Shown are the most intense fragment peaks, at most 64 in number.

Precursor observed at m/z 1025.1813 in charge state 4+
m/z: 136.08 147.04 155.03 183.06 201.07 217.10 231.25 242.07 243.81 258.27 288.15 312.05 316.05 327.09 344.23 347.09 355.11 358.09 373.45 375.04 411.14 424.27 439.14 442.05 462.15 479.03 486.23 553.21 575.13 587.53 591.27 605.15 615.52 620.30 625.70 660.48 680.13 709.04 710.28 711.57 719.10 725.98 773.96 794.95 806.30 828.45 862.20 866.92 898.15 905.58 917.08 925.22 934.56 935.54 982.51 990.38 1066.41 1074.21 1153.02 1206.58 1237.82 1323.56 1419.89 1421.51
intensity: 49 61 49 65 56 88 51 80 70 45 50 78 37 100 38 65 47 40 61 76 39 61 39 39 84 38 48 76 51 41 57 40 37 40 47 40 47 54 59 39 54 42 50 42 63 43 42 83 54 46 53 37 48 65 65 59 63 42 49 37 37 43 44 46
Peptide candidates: unknown
Measured neutral mass: 4096.696 Da

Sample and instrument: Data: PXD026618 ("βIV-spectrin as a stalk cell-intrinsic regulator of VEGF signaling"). organism=Mus musculus. Experimental condition: material: endothelial cells; extract: phosphopeptide enrichment, TiO2. The mass spectrometer was Orbitrap Fusion Lumos. Fragment tolerance: 0.5 m/z.